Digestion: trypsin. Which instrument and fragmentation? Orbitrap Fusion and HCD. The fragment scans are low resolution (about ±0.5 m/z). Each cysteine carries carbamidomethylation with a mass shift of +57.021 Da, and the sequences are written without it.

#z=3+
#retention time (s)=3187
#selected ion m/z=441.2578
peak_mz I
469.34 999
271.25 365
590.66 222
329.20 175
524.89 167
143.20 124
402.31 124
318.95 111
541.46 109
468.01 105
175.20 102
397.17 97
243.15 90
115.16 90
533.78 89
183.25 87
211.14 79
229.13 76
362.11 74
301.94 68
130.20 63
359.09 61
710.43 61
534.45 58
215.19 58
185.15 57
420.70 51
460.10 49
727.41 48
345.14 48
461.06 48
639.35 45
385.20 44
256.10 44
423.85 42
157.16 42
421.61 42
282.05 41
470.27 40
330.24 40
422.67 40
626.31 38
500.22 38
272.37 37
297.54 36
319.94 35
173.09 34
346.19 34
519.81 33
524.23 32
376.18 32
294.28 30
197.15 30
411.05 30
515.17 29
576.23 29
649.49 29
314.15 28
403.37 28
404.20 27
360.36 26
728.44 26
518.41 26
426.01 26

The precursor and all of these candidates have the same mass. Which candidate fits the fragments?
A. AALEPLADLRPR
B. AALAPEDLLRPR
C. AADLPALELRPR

A

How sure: 0.99
Peak annotations: y1 (175.20); y4 (541.46); y4++ (271.25); y6 (727.41); y8++ (469.34); y9++ (533.78); y10++ (590.66); b2 (143.20); b3 (256.10); b4 (385.20); y9-H2O++ (524.89); a2 (115.16); y6 isotope (728.44)